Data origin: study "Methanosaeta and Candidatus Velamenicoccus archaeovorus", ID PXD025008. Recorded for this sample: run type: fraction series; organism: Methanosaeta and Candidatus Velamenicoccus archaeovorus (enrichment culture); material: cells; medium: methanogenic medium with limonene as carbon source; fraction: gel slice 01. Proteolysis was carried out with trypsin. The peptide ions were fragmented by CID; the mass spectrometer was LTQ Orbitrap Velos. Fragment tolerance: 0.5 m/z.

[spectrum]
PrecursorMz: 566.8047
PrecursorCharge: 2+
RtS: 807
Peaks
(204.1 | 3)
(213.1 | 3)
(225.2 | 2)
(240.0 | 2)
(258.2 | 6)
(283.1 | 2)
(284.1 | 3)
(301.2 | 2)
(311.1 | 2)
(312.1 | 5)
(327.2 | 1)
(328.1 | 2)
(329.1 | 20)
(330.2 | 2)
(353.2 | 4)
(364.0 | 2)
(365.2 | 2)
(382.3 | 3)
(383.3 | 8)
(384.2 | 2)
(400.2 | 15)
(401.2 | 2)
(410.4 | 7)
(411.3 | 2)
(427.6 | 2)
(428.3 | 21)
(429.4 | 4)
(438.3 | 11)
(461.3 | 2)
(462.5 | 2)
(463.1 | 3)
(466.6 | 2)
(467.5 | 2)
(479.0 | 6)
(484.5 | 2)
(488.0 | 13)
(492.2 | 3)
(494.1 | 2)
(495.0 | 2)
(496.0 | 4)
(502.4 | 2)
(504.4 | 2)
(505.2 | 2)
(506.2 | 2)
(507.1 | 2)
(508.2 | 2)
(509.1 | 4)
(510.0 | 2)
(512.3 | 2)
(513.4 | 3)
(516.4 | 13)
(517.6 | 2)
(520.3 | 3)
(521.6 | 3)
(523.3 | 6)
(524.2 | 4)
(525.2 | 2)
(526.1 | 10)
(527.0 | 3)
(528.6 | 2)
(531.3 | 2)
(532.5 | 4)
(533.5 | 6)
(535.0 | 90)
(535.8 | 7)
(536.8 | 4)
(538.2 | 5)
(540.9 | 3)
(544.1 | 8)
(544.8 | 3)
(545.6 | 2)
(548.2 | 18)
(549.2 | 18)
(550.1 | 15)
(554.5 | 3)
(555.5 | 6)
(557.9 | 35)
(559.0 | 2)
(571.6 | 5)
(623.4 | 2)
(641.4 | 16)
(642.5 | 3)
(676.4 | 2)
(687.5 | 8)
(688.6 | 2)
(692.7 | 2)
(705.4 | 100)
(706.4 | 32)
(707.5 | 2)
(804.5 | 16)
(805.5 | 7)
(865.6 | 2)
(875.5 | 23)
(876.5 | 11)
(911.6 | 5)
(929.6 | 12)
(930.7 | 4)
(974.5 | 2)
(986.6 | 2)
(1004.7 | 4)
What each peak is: y(2) +GK (204.1), y(4) +KE (461.3), y(6) +PM[+15.9949] (705.4), y(7) +V (804.5), y(8) +A (875.5), y(8)++ (438.3), y(9)++ +V (488.0), y(10)++ +G (516.4), b(3) +TGV (258.2), b(4) +A (329.1), b(5) +V (428.3), b(9) (929.6), y(6)-H2O (687.5), b(4)-H2O (311.1), a(4) (301.2), precursor-H2O++ (557.9), b(5) M+1 (429.4), y(6)-H2O M+1 (688.6), y(6) M+1 (706.4), y(7) M+1 (805.5), y(8) M+1 (876.5), b(9) M+1 (930.7)
Top candidate: TGVAVPM[+15.9949]KEGK
Est. probability: 99%
Next best: none
Mods: oxidation on M7; Formula: C48H85N13O16S; Monoisotopic mass: 1131.5958 Da; Precursor error: -0.8 ppm; Cleavages seen: 7 of 10; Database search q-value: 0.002; Stretches of unproven order: P6-M7, K8-E9, G10-K11